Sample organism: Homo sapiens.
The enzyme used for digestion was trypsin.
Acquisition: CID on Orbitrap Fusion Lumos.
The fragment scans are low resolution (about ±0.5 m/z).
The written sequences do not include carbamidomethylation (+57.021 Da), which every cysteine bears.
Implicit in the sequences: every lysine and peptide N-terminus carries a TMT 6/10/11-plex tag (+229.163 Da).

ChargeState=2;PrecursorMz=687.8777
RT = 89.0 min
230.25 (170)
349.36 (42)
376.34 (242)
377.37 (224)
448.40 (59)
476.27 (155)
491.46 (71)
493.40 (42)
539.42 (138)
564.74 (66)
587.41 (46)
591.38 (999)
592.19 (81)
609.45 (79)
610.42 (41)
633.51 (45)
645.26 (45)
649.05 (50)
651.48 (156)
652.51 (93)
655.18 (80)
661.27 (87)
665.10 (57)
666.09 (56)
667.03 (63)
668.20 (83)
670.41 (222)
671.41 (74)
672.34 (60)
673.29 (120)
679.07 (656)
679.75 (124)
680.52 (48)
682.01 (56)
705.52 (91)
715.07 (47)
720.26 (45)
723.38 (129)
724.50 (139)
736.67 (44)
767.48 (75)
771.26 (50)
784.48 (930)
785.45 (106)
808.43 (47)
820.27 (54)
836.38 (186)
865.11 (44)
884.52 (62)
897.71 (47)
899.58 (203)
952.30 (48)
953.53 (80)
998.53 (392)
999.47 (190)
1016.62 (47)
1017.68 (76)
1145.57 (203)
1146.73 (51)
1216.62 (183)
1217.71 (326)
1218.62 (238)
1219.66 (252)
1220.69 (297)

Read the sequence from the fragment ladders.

With a charge of 2+, the precursor at m/z 687.8777 amounts to 1373.741 Da as a neutral molecule.

In the y series, reading runs from the C-terminus and begins at water plus a proton (19.018):
y1 376.34: +357.32 = K(+229.16)
y2 539.42: +163.08 = Y
y3 670.41: +130.99 = M
y4 784.48: +114.07 = N
y5 899.58: +115.10 = D
y6 998.53: +98.95 = V
Last y -> MH+ (whole peptide): 376.22 = F with the terminal +229.16

Reading from the N-terminal end, the b series starts at a proton (1.007):
b2 476.27: +475.26 = possibly D + M, or F + V, or M(+15.99) + V, after taking off the terminal +229.16
b3 591.38: +115.11 = D
b4 705.52: +114.14 = N
b5 836.38: +130.86 = M
Taking water and the last b ion from MH+ leaves 520.36 = possibly K(+229.16) + Y

The sequence assigned to this spectrum is FVDNMYK, and its computed mass is 1373.742 Da.

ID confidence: confident, 99%
Fragment matches:
591.38 b3
784.48 y4
679.07 precursor-H2O²⁺
998.53 y6
376.34 y1
670.41 y3
899.58 y5
836.38 b5
476.27 b2
539.42 y2
785.45 y4 isotope
705.52 b4
592.19 b3 isotope
767.48 y4-NH3
671.41 y3 isotope
448.40 a2
808.43 a5
349.36 a1